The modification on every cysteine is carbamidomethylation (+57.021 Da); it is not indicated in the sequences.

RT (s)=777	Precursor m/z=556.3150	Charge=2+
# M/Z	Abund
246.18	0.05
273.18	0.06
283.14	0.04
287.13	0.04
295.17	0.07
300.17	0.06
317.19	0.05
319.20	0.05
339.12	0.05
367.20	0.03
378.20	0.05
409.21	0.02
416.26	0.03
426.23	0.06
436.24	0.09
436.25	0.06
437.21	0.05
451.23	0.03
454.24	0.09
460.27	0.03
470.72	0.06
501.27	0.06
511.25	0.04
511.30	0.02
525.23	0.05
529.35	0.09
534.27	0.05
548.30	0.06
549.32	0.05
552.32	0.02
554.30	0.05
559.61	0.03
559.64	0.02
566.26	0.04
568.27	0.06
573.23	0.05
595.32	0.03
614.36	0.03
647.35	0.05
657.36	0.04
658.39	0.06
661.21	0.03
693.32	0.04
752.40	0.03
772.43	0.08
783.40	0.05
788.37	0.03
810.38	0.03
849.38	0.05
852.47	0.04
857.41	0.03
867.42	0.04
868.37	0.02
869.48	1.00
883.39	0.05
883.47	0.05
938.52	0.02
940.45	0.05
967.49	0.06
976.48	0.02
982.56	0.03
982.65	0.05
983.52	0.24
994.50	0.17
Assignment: KNPNEIVAAR (near certain, 99%)
Mods: none
Matched intensity: 48%
Bonds covered: 7 of 9
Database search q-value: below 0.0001
Residues the ladder does not order: A8-R10
Assigned peaks:
y8: 869.48
y9: 983.52
b4: 454.24
b4-H2O: 436.24
y5: 529.35
y7: 772.43
y6: 658.39
y3-NH3: 300.17
b4-NH3: 437.21
y3: 317.19
y7-NH3++: 378.20
b5-NH3: 566.26
y8-NH3: 852.47
b5-H2O++: 283.14
y4: 416.26

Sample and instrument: The origin of the sample is Flavobacterium johnsoniae. Digestion protease: trypsin. Note that the instrument was timsTOF Pro.